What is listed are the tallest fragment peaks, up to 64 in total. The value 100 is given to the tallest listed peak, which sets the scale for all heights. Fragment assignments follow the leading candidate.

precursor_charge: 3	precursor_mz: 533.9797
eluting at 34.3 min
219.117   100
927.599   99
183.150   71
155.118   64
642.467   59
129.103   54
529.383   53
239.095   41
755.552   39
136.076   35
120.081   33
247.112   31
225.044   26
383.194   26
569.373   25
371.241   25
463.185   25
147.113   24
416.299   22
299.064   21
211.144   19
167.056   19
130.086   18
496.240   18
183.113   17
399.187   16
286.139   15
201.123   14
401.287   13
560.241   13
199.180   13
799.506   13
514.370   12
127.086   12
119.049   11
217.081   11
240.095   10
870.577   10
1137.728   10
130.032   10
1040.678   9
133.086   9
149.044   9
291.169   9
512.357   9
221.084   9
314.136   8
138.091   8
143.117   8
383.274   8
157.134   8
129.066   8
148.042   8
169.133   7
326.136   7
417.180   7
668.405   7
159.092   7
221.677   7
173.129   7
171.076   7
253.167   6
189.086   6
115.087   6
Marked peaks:
m/z 129.103: y1-H2O
m/z 130.086: y1-NH3
m/z 147.113: y1
m/z 173.129: internal VT-CO
m/z 183.113: b2-CH4SO
m/z 183.150: internal PI-CO
m/z 189.086: internal TD-CO
m/z 201.123: internal VT
m/z 211.144: internal PI
m/z 217.081: internal TD
m/z 219.117: a2
m/z 247.112: b2
m/z 286.139: internal IGD
m/z 314.136: internal TDP
m/z 383.194: internal DPIG
m/z 383.274: internal LIR
m/z 399.187: b4-CH4SO
m/z 416.299: y3
m/z 463.185: b4
m/z 496.240: b5-CH4SO
m/z 512.357: y4-NH3
m/z 529.383: y4
m/z 560.241: b5
m/z 569.373: y10++
m/z 642.467: y5
m/z 668.405: y12-H2O++
m/z 755.552: y6
m/z 870.577: y7
m/z 927.599: y8
m/z 1040.678: y9
m/z 1137.728: y10
Call: M[Oxidation]VTDPIGDLLIRLK 0.99
Mass error: +6.7 ppm
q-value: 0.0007
Source protein: Small ribosomal subunit protein uS8 (rpsH, A0A0K2G9M0)
Organism: Nitrospira moscoviensis

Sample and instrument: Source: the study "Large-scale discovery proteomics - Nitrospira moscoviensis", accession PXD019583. The material is from Nitrospira moscoviensis. Sample details: strain: M-1; genome: NZ_CP011801.1; material: cells; medium: NOB mineral salts medium with nitrite; setting: membrane bioreactor, steady state; extract: membrane protein fraction (DDM solubilised). The peptides come from proteins digested with trypsin. Measured on Q Exactive.